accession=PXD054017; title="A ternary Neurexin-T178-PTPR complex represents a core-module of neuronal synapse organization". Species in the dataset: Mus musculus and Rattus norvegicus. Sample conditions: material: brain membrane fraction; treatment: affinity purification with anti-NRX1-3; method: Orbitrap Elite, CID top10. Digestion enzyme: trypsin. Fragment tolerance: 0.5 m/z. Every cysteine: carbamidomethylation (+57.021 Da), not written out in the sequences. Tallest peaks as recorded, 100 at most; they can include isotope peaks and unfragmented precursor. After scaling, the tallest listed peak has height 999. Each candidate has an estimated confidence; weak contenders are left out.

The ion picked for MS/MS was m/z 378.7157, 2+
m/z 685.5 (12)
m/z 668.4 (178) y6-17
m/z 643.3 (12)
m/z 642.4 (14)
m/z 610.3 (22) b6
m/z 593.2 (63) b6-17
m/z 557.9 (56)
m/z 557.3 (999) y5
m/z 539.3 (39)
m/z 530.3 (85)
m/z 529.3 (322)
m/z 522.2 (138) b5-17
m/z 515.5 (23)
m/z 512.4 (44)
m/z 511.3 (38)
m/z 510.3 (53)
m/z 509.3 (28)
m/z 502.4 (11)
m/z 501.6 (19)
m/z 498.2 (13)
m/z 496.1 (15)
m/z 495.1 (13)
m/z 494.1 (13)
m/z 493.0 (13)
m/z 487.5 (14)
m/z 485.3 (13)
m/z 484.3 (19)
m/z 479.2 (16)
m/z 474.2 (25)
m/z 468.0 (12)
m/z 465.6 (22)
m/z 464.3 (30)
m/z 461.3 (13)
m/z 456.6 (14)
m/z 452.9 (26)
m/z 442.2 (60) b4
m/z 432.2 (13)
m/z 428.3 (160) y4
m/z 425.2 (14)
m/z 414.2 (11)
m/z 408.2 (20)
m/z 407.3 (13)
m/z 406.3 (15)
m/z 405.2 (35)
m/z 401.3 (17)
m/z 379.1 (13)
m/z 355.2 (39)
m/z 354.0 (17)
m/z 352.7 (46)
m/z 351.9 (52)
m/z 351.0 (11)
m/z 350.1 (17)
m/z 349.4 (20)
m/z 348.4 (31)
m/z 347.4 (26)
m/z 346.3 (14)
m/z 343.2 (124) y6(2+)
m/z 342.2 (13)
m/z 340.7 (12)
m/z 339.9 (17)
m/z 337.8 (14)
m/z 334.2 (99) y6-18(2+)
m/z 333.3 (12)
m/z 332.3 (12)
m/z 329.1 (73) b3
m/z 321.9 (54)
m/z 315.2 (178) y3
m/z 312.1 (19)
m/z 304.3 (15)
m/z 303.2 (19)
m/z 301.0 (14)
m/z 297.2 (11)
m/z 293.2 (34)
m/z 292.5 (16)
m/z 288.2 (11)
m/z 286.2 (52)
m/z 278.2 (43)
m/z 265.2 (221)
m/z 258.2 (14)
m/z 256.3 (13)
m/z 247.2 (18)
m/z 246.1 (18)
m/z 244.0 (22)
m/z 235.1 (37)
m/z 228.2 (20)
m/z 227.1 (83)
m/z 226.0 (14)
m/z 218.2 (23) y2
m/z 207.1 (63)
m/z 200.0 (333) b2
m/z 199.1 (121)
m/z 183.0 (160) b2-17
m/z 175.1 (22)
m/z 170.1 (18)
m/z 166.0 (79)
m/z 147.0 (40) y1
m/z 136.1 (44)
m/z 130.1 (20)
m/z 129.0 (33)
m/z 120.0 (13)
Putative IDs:
1) AQELPAK [confident]
Calculated mass: 755.4178 Da; Error: -1.2 ppm; Backbone bonds with an ion: 6 of 6; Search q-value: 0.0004; Stretches of unproven order: none